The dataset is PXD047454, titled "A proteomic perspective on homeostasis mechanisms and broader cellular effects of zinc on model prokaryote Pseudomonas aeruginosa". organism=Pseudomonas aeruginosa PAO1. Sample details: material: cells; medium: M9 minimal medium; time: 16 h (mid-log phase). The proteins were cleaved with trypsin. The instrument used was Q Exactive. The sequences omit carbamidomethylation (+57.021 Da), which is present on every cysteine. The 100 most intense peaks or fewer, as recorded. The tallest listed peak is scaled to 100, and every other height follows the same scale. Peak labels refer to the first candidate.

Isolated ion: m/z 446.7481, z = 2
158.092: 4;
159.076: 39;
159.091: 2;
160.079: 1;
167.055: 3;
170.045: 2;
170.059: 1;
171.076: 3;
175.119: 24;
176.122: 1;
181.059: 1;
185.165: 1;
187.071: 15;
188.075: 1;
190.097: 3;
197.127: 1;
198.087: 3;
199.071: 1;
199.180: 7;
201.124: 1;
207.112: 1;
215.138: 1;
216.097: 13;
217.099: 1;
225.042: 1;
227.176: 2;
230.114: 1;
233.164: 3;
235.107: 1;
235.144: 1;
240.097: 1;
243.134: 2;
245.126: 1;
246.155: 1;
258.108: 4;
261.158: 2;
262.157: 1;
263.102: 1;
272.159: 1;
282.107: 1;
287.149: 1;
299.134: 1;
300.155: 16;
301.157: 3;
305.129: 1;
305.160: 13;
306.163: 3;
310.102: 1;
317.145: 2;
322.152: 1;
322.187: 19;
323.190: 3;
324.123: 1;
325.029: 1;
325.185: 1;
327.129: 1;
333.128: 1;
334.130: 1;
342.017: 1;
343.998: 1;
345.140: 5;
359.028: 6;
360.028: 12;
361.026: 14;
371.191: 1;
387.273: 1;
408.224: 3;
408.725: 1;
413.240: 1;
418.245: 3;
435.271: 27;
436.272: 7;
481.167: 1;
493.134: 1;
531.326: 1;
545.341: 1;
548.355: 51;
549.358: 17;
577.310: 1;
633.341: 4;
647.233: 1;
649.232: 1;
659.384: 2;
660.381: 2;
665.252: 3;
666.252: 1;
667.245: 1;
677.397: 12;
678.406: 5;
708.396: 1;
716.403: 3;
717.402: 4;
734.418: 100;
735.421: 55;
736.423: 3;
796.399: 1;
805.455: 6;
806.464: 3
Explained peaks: 175.119 is y1 +R, 322.187 is y2 +F, 435.271 is y3 +I, 548.355 is y4 +L, 677.397 is y5 +E, 734.418 is y6 +G, 805.455 is y7 +A, 159.076 is b2 +SA, 216.097 is b3 +G, 345.140 is b4 +E, 158.092 is y1-NH3, 305.160 is y2-NH3, 418.245 is y3-NH3, 531.326 is y4-NH3, 659.384 is y5-H2O, 716.403 is y6-H2O, 198.087 is b3-H2O, 327.129 is b4-H2O, 317.145 is a4, 187.071 is int. GE, 199.180 is int. LI-CO, 215.138 is int. EL-CO, 227.176 is int. LI, 233.164 is int. IF-CO, 240.097 is int. AGE-H2O, 243.134 is int. EL, 258.108 is int. AGE, 261.158 is int. IF, 300.155 is int. GEL, 371.191 is int. AGEL, 413.240 is int. GELI, 160.079 is b2 13C, 176.122 is y1 13C, 188.075 is int. GE 13C, 217.099 is b3 13C, 301.157 is int. GEL 13C, 306.163 is y2-NH3 13C, 323.190 is y2 13C, 436.272 is y3 13C, 549.358 is y4 13C, 660.381 is y5-H2O 13C, 678.406 is y5 13C, 735.421 is y6 13C, 736.423 is y6 13C2, 806.464 is y7 13C
Interpretation: SAGELIFR [confident, 99%]
Monoisotopic mass: 891.4814 Da
Precursor mass error: +0.3 ppm
Explained intensity: 83%
Backbone bonds with an ion: 7 of 7
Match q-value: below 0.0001
From protein: Nus factor SuhB (suhB, Q9HXI4)
Position in protein: 14-21
Species: Pseudomonas aeruginosa